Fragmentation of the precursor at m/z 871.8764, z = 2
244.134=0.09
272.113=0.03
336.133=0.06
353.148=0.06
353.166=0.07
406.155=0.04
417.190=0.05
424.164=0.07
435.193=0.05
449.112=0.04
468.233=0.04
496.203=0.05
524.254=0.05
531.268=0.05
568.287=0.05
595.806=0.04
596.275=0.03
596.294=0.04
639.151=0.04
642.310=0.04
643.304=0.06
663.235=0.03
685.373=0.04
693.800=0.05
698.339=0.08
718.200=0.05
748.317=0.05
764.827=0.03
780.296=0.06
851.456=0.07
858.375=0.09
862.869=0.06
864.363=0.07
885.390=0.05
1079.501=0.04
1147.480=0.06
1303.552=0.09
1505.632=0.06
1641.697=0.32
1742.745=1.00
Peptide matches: {"THNSGVFDAYTDEMR": "strong"}
Mods: none | Chemical formula: C73H107N21O27S | Share of listed intensity explained: 55% | Bond coverage: 4 of 14 | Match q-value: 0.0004 | Precursor neutral mass: 1741.738 Da | Residues whose order the peaks leave open: H2-S4, G5-V6, F7-D8, A9-R15
Fragment assignments: 336.133 -> b3-NH3, 417.190 -> y3-H2O, 568.287 -> a6, 596.275 -> b6, 858.375 -> b8, 862.869 -> precursor-H2O²⁺, 885.390 -> y7, 1147.480 -> y9, 1303.552 -> y11, 1641.697 -> y14, 1742.745 -> precursor

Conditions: In terms of species, the sample is from Chlamydomonas reinhardtii. Sample conditions: material: purified mitochondria; extract: immunoprecipitation eluate. The digest was prepared with trypsin. The instrument was Q Exactive.